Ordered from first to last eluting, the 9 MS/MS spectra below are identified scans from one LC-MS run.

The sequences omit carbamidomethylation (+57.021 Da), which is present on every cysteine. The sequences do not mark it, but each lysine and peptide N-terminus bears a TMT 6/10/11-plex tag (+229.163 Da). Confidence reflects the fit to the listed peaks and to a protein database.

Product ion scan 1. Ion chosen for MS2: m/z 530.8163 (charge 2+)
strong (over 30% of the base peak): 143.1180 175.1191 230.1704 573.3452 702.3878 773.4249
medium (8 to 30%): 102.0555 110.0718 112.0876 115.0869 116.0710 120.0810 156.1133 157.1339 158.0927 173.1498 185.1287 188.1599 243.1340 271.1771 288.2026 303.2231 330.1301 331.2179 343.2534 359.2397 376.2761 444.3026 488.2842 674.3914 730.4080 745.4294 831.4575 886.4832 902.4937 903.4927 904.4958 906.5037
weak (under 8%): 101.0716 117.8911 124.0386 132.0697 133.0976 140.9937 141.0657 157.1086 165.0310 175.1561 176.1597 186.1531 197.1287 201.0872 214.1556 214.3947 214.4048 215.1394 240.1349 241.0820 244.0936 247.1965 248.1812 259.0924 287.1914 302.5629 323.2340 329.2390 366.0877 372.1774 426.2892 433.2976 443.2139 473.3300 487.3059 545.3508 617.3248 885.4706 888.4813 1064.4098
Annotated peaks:
* 102.0555 = imm E
* 112.0876 = imm R-17
* 157.1086 = y1-18
* 157.1339 = int. AI-28
* 158.0927 = y1-17
* 175.1191 = y1
* 185.1287 = int. AI
* 201.0872 = int. EA
* 215.1394 = int. LE-28
* 230.1704 = cleaved tag
* 241.0820 = int. EE-18
* 243.1340 = int. LE
* 259.0924 = int. EE
* 271.1771 = y2-17
* 288.2026 = y2
* 303.2231 = a1
* 330.1301 = int. EEA
* 331.2179 = b1
* 359.2397 = y3
* 372.1774 = int. LEE
* 426.2892 = b2-18
* 443.2139 = int. LEEA
* 444.3026 = b2
* 488.2842 = y4
* 545.3508 = a3
* 573.3452 = b3
* 617.3248 = y5
* 674.3914 = a4
* 702.3878 = b4
* 730.4080 = y6
* 745.4294 = a5
* 773.4249 = b5
Assignment: TLEEAIR (prob. 98%)
Mods: only the fixed ones

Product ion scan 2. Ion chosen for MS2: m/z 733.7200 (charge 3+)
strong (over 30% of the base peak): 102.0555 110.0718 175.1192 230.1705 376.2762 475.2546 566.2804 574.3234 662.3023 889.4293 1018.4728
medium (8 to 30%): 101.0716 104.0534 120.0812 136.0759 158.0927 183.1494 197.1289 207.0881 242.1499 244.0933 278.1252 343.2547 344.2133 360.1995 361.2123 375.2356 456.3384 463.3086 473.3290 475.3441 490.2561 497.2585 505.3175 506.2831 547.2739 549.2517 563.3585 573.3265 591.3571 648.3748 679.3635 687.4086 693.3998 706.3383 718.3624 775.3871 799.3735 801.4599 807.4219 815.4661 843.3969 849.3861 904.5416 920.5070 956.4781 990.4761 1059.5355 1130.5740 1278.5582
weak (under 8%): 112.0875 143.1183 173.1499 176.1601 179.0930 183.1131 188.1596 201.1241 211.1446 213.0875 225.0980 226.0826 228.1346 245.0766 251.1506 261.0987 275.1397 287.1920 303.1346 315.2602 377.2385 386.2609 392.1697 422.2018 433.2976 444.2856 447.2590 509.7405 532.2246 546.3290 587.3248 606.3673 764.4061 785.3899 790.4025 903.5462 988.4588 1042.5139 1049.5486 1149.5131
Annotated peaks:
* 101.0716 = imm Q
* 102.0555 = imm E
* 104.0534 = imm M
* 110.0718 = imm H
* 112.0875 = imm R-17
* 158.0927 = y1-17
* 175.1192 = y1
* 230.1705 = cleaved tag
* 344.2133 = b1
* 375.2356 = y3
* 422.2018 = y7(2+)
* 447.2590 = a2
* 475.2546 = b2
* 546.3290 = a3
* 574.3234 = b3
* 687.4086 = b4
* 706.3383 = y6
* 815.4661 = b5
* 843.3969 = y7
* 956.4781 = y8
* 1042.5139 = b7-17
* 1059.5355 = b7
* 1130.5740 = b8
Assignment: NMVLQEDAILHSEDSLR (prob. 99%)
Mods: only the fixed ones

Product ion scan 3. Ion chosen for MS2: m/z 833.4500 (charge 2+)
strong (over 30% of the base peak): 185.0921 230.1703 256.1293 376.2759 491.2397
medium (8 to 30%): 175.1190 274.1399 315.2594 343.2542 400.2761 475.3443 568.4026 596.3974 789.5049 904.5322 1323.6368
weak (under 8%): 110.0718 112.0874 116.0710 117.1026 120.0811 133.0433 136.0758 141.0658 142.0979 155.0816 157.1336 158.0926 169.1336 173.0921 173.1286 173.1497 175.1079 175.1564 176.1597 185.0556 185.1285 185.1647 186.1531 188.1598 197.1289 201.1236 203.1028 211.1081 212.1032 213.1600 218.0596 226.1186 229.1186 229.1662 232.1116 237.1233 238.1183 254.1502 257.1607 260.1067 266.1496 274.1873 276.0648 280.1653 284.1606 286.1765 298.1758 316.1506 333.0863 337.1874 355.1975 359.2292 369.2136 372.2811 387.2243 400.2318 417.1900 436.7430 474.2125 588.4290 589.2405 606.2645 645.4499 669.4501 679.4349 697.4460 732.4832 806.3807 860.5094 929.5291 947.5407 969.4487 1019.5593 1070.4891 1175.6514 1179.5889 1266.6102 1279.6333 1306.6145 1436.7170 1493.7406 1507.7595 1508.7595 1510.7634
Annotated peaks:
* 112.0874 = imm R-17
* 133.0433 = imm C(cam)
* 136.0758 = imm Y
* 158.0926 = y1-17
* 175.1190 = y1
* 230.1703 = cleaved tag
* 254.1502 = int. GPV
* 257.1607 = y2-17
* 274.1873 = y2
* 280.1653 = int. PVT-18
* 298.1758 = int. PVT
* 315.2594 = a1
* 316.1506 = int. SLD
* 333.0863 = int. DGC
* 343.2542 = b1
* 355.1975 = int. GPVT
* 372.2811 = a2
* 400.2761 = b2
* 417.1900 = y3-17
* 474.2125 = y4-17
* 491.2397 = y4
* 568.4026 = a4
* 589.2405 = y5-17
* 596.3974 = b4
* 606.2645 = y5
* 669.4501 = a5
* 679.4349 = b5-18
* 697.4460 = b5
* 806.3807 = y7
* 860.5094 = b6
* 929.5291 = b7-18
* 947.5407 = b7
* 969.4487 = y8
* 1070.4891 = y9
* 1175.6514 = b9
* 1266.6102 = y11
* 1306.6145 = y12-17
* 1323.6368 = y12
Assignment: IGPVTYSLDGCVR (prob. 99%)
Mods: only the fixed ones

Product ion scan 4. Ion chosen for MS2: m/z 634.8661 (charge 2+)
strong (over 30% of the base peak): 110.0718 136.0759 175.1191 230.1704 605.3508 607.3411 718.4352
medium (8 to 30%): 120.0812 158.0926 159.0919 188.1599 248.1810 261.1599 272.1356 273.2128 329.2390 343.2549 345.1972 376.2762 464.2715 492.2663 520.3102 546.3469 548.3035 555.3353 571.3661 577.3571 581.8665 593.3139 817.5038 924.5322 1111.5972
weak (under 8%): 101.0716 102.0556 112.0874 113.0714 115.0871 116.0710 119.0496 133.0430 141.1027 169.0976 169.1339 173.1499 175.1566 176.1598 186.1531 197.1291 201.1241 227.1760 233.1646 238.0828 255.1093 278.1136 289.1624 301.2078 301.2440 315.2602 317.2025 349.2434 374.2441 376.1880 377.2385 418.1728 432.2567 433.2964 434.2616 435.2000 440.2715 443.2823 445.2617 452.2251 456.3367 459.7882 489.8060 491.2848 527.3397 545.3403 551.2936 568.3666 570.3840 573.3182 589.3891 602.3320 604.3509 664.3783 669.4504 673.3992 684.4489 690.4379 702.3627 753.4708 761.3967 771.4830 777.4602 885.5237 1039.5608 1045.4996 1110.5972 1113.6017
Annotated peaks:
* 112.0874 = imm R-17
* 120.0812 = imm F
* 136.0759 = imm Y
* 158.0926 = y1-17
* 175.1191 = y1
* 230.1704 = cleaved tag
* 272.1356 = y2-17
* 289.1624 = y2
* 317.2025 = a1
* 345.1972 = b1
* 374.2441 = int. FLL
* 435.2000 = y3-17
* 452.2251 = y3
* 464.2715 = a2
* 492.2663 = b2
* 551.2936 = y4
* 577.3571 = a3
* 605.3508 = b3
* 664.3783 = y5
* 690.4379 = a4
* 718.4352 = b4
* 777.4602 = y6
* 817.5038 = b5
* 924.5322 = y7
Assignment: DFLLVYNR (prob. 99%)
Mods: only the fixed ones

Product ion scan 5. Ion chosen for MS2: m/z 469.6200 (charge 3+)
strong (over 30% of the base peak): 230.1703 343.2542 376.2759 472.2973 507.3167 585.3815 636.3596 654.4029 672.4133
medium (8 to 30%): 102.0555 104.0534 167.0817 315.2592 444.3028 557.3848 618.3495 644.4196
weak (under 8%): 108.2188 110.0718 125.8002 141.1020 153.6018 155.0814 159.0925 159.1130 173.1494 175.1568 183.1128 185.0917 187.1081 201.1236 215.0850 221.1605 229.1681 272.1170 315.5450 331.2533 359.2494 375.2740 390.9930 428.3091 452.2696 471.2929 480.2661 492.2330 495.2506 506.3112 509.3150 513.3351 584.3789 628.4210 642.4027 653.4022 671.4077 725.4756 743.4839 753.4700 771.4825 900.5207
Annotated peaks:
* 102.0555 = imm E
* 104.0534 = imm M
* 159.1130 = int. SV-28
* 183.1128 = int. LS-18
* 187.1081 = int. SV
* 201.1236 = int. LS
* 230.1703 = cleaved tag
* 315.2592 = a1
* 343.2542 = b1
* 359.2494 = y1-17
* 376.2759 = y1
* 444.3028 = a2
* 472.2973 = b2
* 507.3167 = y2
* 557.3848 = a3
* 585.3815 = b3
* 618.3495 = y3-18
* 636.3596 = y3
* 644.4196 = a4
* 654.4029 = b4-18
* 672.4133 = b4
* 743.4839 = a5
* 753.4700 = b5-18
* 771.4825 = b5
* 900.5207 = b6
Assignment: IELSVEMK (prob. 90%)
Mods: only the fixed ones

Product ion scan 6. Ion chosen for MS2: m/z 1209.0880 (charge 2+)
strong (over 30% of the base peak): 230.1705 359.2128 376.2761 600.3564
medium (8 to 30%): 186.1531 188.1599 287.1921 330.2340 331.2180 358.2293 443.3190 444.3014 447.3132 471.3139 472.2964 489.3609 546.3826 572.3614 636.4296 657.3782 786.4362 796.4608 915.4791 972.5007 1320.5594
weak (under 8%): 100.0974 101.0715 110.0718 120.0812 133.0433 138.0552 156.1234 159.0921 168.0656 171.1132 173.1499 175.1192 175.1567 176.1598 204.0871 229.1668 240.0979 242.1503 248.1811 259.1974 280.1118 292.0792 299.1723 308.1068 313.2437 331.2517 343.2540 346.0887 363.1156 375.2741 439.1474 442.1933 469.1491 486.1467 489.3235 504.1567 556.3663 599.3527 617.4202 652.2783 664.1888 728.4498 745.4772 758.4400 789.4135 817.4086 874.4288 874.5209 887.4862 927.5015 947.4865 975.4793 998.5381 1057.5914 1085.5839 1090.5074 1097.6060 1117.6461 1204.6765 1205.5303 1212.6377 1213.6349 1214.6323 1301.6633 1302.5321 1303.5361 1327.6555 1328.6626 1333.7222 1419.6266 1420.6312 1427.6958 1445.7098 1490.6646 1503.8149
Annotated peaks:
* 101.0715 = imm Q
* 120.0812 = imm F
* 133.0433 = imm C(cam)
* 171.1132 = int. VA
* 230.1705 = cleaved tag
* 242.1503 = int. LQ
* 280.1118 = int. CF-28
* 292.0792 = int. MC
* 299.1723 = int. LQG
* 308.1068 = int. CF
* 331.2180 = a1
* 346.0887 = int. DDD
* 359.2128 = b1
* 363.1156 = int. AMC
* 376.2761 = y1
* 439.1474 = int. MCF
* 444.3014 = a2
* 472.2964 = b2
* 489.3609 = y2
* 572.3614 = a3
* 600.3564 = b3
* 636.4296 = y3
* 657.3782 = b4
* 789.4135 = a5
* 796.4608 = y4
* 817.4086 = b5
* 874.4288 = b6
* 927.5015 = y5
* 947.4865 = a7
* 975.4793 = b7
* 998.5381 = y6
* 1090.5074 = b8
* 1097.6060 = y7
* 1205.5303 = b9
* 1212.6377 = y8
* 1213.6349 = y8 isotope
* 1303.5361 = b10-17
* 1320.5594 = b10
* 1327.6555 = y9
* 1328.6626 = y9 isotope
* 1419.6266 = b11
* 1420.6312 = b11 isotope
* 1490.6646 = b12
Assignment: ELQGCGTDDDVAMCFIK (prob. 99%)
Mods: only the fixed ones

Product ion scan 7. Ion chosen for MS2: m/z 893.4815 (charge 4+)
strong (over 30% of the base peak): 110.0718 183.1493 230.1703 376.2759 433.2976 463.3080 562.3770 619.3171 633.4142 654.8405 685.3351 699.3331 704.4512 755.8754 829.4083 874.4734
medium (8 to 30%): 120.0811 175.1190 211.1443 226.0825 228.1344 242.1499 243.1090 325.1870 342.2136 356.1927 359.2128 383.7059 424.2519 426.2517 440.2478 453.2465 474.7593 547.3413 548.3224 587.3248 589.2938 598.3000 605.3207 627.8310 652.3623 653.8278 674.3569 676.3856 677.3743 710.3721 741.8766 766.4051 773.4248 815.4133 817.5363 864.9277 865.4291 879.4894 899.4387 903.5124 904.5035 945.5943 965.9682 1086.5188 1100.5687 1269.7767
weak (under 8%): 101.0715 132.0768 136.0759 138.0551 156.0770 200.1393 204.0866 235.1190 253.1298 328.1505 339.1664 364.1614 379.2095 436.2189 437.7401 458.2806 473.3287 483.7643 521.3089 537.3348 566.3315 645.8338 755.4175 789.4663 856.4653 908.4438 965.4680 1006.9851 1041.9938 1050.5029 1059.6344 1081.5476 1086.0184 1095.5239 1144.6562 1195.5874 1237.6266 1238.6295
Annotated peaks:
* 101.0715 = imm Q
* 110.0718 = imm H
* 120.0811 = imm F
* 183.1493 = int. LP-28
* 200.1393 = int. IN-28
* 211.1443 = int. LP
* 228.1344 = int. IN
* 230.1703 = cleaved tag
* 242.1499 = int. QI
* 243.1090 = int. NQ
* 325.1870 = int. PIN
* 328.1505 = int. TPE
* 356.1927 = int. INQ
* 359.2128 = b1
* 364.1614 = int. PEH
* 376.2759 = y1
* 453.2465 = int. PINQ
* 458.2806 = b2
* 463.3080 = y2
* 562.3770 = y3
* 566.3315 = int. PINQI
* 587.3248 = b3
* 619.3171 = b9(2+)
* 633.4142 = y4
* 674.3569 = b4
* 699.3331 = b10(2+)
* 704.4512 = y5
* 755.4175 = b5-18
* 755.8754 = b11(2+)
* 773.4248 = b5
* 817.5363 = y6
* 829.4083 = b12(2+)
* 856.4653 = b6-18
* 864.9277 = b13(2+)
* 865.4291 = b13(2+) isotope
* 874.4734 = b6
* 899.4387 = b14-18(2+)
* 908.4438 = b14(2+)
* 945.5943 = y7
* 965.4680 = b15(2+)
* 965.9682 = b15(2+) isotope
* 1006.9851 = b16-18(2+)
* 1050.5029 = b17-18(2+)
* 1059.6344 = y8
* 1086.0184 = b18-18(2+)
* 1086.5188 = b18-17(2+)
* 1100.5687 = b8
* 1237.6266 = b9
* 1238.6295 = b9 isotope
* 1269.7767 = y10
Assignment: EVESVTPEHCIFASNTSALPINQIAAVSK (prob. 99%)
Mods: only the fixed ones

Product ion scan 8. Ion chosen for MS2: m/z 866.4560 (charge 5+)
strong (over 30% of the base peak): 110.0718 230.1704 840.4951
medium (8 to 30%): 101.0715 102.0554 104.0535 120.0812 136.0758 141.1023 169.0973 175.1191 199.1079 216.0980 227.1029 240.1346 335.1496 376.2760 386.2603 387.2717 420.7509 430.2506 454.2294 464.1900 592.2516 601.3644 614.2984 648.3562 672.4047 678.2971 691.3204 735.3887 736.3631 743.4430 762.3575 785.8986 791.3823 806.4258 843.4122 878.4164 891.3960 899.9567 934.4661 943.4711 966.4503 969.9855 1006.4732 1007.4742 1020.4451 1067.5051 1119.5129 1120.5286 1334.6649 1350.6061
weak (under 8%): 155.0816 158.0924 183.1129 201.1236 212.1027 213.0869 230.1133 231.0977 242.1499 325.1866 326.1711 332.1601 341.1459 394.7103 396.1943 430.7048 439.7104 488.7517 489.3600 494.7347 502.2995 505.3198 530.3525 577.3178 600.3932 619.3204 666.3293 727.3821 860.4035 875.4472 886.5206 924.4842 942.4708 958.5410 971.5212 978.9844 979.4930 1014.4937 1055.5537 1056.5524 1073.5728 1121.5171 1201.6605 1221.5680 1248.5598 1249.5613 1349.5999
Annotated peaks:
* 102.0554 = imm E
* 104.0535 = imm M
* 110.0718 = imm H
* 120.0812 = imm F
* 141.1023 = int. PA-28
* 155.0816 = int. PG
* 158.0924 = y1-17
* 169.0973 = int. PA
* 175.1191 = y1
* 183.1129 = int. LS-18
* 199.1079 = int. TP
* 201.1236 = int. LS
* 212.1027 = int. ASA-18
* 216.0980 = int. AGS
* 227.1029 = int. PE
* 230.1133 = int. ASA
* 230.1704 = cleaved tag
* 240.1346 = int. PAA
* 242.1499 = int. AAV
* 326.1711 = int. PEV
* 387.2717 = y3
* 420.7509 = y8(2+)
* 430.2506 = b2
* 454.2294 = int. PAAVD
* 502.2995 = y4
* 577.3178 = b3
* 600.3932 = int. EIK
* 601.3644 = y5
* 619.3204 = int. PGLHVD
* 648.3562 = b4
* 672.4047 = y6
* 735.3887 = b5
* 736.3631 = b12(2+)
* 743.4430 = y7
* 785.8986 = b13(2+)
* 806.4258 = b6
* 840.4951 = y8
* 843.4122 = b14(2+)
* 899.9567 = b15(2+)
* 924.4842 = b23(3+)
* 934.4661 = b16-18(2+)
* 943.4711 = b16(2+)
* 966.4503 = b7
* 969.9855 = b17-18(2+)
* 978.9844 = b17(2+)
* 979.4930 = b17(2+) isotope
* 1067.5051 = b8
* 1221.5680 = b10
* 1334.6649 = b11
Assignment: AEFASACTPGLHVDLSAAGSEIKPEVSSSMPAAVDVLR (prob. 99%)
Mods: only the fixed ones
Probably mixed in: M(ox)DADLSQLQTEVEEAVQECR/3 at m/z 866.08, with y2 335.1496, y3 464.1900, y4 592.2516, b4 678.2971, y5 691.3204, y6 762.3575, b5 791.3823, b6 878.4164, y7 891.3960, b7 1006.4732, y8 1020.4451, y9 1119.5129, y10 1248.5598, y11 1349.5999

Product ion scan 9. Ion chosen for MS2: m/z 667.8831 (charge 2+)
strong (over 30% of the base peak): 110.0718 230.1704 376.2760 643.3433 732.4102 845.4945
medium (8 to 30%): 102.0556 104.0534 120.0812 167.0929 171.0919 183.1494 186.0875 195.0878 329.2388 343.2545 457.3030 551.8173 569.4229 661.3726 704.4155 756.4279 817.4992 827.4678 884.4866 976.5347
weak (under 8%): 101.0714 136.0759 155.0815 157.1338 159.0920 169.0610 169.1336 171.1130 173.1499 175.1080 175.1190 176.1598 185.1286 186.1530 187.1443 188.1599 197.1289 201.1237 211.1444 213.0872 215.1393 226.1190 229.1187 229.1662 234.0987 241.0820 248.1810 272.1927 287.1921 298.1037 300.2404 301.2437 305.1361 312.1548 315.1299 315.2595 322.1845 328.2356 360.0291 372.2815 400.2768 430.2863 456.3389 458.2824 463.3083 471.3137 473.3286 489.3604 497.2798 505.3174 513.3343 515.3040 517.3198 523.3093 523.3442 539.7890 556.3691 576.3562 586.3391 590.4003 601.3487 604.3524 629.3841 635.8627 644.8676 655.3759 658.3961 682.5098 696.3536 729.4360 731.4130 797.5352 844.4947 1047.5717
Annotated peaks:
* 104.0534 = imm M
* 175.1080 = y2
* 230.1704 = cleaved tag
* 315.2595 = a1
* 343.2545 = b1
* 430.2863 = b2
* 517.3198 = b3
* 576.3562 = a4
* 586.3391 = b4-18
* 604.3524 = b4
* 661.3726 = b5
* 704.4155 = a6
* 731.4130 = y8
* 732.4102 = b6
* 817.4992 = a7
* 845.4945 = b7
* 976.5347 = b8
* 1047.5717 = b9
Assignment: ISSSGALMALGV (prob. 99%)
Mods: only the fixed ones

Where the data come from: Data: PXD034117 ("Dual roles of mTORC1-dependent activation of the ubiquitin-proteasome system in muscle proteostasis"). Biological source: Mus musculus. The sample: material: skeletal muscle. Enzyme: trypsin. Recorded on Q Exactive HF.